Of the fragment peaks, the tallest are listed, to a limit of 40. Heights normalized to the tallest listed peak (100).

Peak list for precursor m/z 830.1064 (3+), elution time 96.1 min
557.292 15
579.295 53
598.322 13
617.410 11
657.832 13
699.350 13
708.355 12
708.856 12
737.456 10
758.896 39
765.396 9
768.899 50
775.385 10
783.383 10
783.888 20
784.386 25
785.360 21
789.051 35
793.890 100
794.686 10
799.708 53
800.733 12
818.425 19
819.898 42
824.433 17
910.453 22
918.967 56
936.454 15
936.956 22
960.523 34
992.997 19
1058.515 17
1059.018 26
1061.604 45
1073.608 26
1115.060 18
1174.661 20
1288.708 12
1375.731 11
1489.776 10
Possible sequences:
  SKSIVHPSYNSNTLNNDIMLIK: confident
Chemical formula: C108H178N30O35S
Bonds covered: 11 of 21
From protein: Serine protease 1 (PRSS1, P00760)
Species: Bos taurus
Neutral mass: 2487.297 Da
Peptide ends: one end was not made by the enzyme
Order taken from the database: S1-H6, P7-Y9, N15-D17, I21-K22
Ions assigned: b(10)++ 557.292; y(5) 617.410; b(12)++ 657.832; b(13)-H2O++ 699.350; b(13)++ 708.355; b(13)++ isotope 708.856; parent-NH3+++ 824.433; y(16)-NH3++ 910.453; y(16)++ 918.967; b(17)++ 936.454; b(17)++ isotope 936.956; y(8) 960.523; b(18)++ 992.997; b(19)++ 1058.515; b(19)++ isotope 1059.018; y(9) 1073.608; b(20)++ 1115.060; y(10) 1174.661; y(11) 1288.708; y(12) 1375.731; y(13) 1489.776

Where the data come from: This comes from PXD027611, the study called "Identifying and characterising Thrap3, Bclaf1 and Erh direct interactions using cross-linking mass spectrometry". Sample origin: Mus musculus. Experimental condition: strain: mouse embryonic stem cells; material: nuclear extract; treatment: DSSO cross-linking; extract: anti-ARID1A immunoprecipitation, high-pH reversed-phase fractionated. Protease for the digest: trypsin. The instrument was Orbitrap Fusion Lumos, and the fragmentation method was CID.